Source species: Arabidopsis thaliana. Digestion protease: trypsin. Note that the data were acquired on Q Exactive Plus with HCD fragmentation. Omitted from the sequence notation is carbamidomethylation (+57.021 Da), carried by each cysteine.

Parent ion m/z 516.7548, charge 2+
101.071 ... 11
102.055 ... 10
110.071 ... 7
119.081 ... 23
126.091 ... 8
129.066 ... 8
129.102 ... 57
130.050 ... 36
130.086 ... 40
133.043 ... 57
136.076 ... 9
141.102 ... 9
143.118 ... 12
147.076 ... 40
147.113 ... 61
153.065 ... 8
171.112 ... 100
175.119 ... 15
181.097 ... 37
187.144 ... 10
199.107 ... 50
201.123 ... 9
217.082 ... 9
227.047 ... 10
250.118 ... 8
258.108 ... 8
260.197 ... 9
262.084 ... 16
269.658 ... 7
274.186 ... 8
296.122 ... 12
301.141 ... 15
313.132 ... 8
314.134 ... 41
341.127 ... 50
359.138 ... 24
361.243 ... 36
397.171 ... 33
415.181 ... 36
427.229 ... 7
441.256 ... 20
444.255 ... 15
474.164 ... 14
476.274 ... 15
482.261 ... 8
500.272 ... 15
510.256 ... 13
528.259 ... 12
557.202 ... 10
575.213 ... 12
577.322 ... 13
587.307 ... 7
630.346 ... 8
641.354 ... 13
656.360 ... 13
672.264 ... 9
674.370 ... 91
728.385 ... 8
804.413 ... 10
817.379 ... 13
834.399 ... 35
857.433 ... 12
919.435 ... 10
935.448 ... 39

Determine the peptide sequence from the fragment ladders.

Since the precursor at m/z 516.7548 has charge 2+, its neutral mass is 1031.495 Da.

The y ions, taken from the C-terminus, build up from water plus a proton (19.018):
y1 147.113: +128.095 = K
y2 260.197: +113.084 = L/I
y3 361.243: +101.046 = T
y4 476.274: +115.031 = D
y5 577.322: +101.048 = T
y6 674.370: +97.048 = P
y7 834.399: +160.029 = C(+57.02)
y8 935.448: +101.049 = T
Last y -> MH+ (whole peptide): 97.05 = P

b-ion series, N-terminus onward, starting at 1.007 (a proton):
b2 199.107: +198.100 = a gap that fits P + T (order open)
b3 359.138: +160.031 = C(+57.02)
b ion 672.264: +313.126 = a stretch that the mass alone does not identify
Last b -> MH+ - H2O (whole peptide): 342.23 = a stretch that the mass alone does not identify

The match is the peptide PTCPTDTLK. Its calculated mass is 1031.496 Da. These steps cannot tell L from I.

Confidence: 99%
Annotated peaks:
| m/z | ion |
|---|---|
| 171.112 | a2 |
| 674.370 | y6 |
| 147.113 | y1 |
| 133.043 | immonium C(cam) |
| 129.102 | y1-H2O |
| 199.107 | b2 |
| 341.127 | b3-H2O |
| 314.134 | internal PTD |
| 130.086 | y1-NH3 |
| 935.448 | y8 |
| 181.097 | b2-H2O |
| 415.181 | internal PTDT |
| 361.243 | y3 |
| 834.399 | y7 |
| 359.138 | b3 |
| 262.084 | internal TC |
| 476.274 | y4 |
| 474.164 | internal CPTD |
| 577.322 | y5 |
| 656.360 | y6-H2O |
| 817.379 | y7-NH3 |
| 296.122 | internal PTD-H2O |
| 217.082 | internal TD |
| 260.197 | y2 |
| 672.264 | b6 |